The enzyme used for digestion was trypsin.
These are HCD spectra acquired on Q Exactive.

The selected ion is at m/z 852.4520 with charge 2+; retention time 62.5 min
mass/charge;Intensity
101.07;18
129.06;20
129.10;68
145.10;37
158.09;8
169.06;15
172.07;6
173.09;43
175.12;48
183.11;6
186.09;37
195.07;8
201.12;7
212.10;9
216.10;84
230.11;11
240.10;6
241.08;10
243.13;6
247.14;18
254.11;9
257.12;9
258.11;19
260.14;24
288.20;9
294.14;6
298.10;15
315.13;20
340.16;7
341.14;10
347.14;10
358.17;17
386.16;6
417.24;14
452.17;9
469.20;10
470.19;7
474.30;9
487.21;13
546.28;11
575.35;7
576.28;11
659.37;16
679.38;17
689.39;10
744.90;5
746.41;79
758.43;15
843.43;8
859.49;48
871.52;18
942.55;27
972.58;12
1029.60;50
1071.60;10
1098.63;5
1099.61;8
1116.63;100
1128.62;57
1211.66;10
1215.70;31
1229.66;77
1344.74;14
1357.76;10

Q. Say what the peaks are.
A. 175.12 (y1); 417.24 (y3); 546.28 (y4); 659.37 (y5); 758.43 (y6); 871.52 (y7); 942.55 (y8); 1071.60 (y9); 1128.62 (y10); 1229.66 (y11); 1357.76 (y12); 679.38 (y12 2+); 744.90 (y13 2+); 216.10 (b2); 347.14 (b3); 576.28 (b5); 158.09 (y1-NH3); 1211.66 (y11-H2O); 843.43 (prec-H2O 2+); 240.10 (internal-GEA-H2O); 258.11 (internal-GEA)

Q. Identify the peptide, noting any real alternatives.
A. TNMKTGEALVIELER
Probability: 0.99

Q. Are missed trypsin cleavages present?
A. 1, C-terminal to K4.

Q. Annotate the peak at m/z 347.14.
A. At m/z 347.14 the ion is b3, which denotes the first 3 residues (TNM), charge 1+.

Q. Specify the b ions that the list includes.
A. b2, b3 and b5.